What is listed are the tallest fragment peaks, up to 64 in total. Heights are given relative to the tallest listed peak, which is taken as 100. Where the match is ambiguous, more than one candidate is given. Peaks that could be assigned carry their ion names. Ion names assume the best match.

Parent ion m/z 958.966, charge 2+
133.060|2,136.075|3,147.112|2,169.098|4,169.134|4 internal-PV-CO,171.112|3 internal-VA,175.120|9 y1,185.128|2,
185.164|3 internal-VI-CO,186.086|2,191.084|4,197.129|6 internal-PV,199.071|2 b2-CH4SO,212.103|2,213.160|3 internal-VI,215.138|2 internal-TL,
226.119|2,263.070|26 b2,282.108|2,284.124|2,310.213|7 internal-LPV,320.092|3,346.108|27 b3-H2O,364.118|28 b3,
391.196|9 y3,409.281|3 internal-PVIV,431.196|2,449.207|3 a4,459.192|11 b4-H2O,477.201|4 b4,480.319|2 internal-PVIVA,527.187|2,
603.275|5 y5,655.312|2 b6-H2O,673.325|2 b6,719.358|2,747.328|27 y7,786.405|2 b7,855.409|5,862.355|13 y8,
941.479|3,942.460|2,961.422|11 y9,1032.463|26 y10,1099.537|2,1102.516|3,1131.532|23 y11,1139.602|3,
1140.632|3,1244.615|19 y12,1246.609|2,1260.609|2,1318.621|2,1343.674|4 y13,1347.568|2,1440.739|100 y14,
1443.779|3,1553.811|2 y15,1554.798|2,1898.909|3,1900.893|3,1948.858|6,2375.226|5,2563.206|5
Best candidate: M[Oxidation]DTLPVIVAVDGSPDSER
Match probability: 99%
Mods: oxidation on M1
Chemical formula: C80H133N21O31S
Calculated mass: 1915.9197 Da
Cleavages seen: 13 of 17
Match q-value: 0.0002
Neutral mass: 1915.917 Da

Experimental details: In terms of species, the sample is from Streptomyces rimosus subsp. rimosus. The sample: material: cells. Cleavage enzyme: trypsin. Data were collected on Q Exactive HF. Peaks come from MaxQuant's processed lists, in which most multiply charged fragments are given as 1+.